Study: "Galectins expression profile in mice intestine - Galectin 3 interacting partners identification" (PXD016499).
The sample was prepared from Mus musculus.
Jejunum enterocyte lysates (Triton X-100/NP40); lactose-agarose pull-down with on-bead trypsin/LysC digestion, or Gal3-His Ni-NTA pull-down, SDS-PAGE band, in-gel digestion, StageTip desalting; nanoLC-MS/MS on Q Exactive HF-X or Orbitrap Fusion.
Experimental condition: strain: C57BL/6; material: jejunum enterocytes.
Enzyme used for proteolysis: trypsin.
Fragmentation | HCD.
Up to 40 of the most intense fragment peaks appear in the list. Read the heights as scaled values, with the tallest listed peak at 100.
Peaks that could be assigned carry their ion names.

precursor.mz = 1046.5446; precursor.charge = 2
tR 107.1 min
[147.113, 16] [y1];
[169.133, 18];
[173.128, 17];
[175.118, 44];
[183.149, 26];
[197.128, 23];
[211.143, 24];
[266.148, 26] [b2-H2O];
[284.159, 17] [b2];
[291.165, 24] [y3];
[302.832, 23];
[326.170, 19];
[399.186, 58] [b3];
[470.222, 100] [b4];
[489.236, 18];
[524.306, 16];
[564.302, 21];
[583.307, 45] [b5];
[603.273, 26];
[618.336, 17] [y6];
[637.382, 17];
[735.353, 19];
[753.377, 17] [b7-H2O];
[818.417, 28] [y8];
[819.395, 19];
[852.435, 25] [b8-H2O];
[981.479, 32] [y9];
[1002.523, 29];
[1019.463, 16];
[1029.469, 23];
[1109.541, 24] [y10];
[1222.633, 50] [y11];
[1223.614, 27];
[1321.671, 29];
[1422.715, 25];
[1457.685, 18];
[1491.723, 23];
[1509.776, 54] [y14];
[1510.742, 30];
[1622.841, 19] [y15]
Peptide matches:
#1 [Acetyl]-IQDALSTVLQYAEDVLSGK (prob. 0.90)
PTMs: acetylation on the N-terminus | Formula: C92H150N22O33 | Theoretical neutral mass: 2091.0736 Da | Protein match: Eukaryotic translation initiation factor 3 subunit F (Eif3f, Q9DCH4) | Taxon: Mus musculus | Precursor neutral mass: 2091.075 Da